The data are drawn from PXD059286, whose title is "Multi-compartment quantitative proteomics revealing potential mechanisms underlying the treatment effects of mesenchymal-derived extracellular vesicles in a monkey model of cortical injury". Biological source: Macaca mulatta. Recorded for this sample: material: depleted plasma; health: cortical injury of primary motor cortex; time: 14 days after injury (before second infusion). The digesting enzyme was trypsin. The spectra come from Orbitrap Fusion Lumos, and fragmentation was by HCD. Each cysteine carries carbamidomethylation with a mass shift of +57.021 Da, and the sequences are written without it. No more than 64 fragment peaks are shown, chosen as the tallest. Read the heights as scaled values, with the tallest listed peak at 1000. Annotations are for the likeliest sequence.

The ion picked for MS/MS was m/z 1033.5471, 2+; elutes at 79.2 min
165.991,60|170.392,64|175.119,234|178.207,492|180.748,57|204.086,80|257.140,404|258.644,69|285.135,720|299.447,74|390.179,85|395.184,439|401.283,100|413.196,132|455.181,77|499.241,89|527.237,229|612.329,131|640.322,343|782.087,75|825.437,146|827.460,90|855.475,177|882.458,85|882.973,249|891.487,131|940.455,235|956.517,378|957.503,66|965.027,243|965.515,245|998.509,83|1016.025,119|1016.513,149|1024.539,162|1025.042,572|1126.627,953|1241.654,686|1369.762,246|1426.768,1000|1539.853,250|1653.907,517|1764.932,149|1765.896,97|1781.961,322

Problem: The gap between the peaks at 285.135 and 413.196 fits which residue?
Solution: Taking the difference yields 128.061, in agreement with glutamine (Q), residue mass 128.059.

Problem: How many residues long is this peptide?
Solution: 17 amino acid residues.

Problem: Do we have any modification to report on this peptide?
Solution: None.

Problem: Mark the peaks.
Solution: 175.119 is y1 | 401.283 is y3 | 855.475 is y6 | 956.517 is y7 | 1126.627 is y9 | 1241.654 is y10 | 1369.762 is y11 | 1426.768 is y12 | 1539.853 is y13 | 1653.907 is y14 | 827.460 is y14(2+) | 1781.961 is y15 | 891.487 is y15(2+) | 965.027 is y16(2+) | 285.135 is b2 | 413.196 is b3 | 527.237 is b4 | 640.322 is b5 | 825.437 is b7 | 940.455 is b8 | 499.241 is b9(2+) | 612.329 is y10-H2O(2+) | 1764.932 is y15-NH3 | 882.973 is y15-NH3(2+) | 395.184 is b3-H2O | 257.140 is a2 | 1024.539 is parent-H2O(2+) | 1025.042 is parent-NH3(2+) | 390.179 is int FQN

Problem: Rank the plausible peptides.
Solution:
1. HFQNLGKDGLTYQYLIR: 0.99

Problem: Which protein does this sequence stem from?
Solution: Afamin (AFM, A0A5F7ZHW4), residues 418 to 434; number of other genes with the same peptide: 1.

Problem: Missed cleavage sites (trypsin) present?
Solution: No cut occurred after K7, so the count is 1.

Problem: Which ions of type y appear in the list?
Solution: y1, y3, y6, y7, y9, y10, y11, y12, y13, y14, y15 and y16.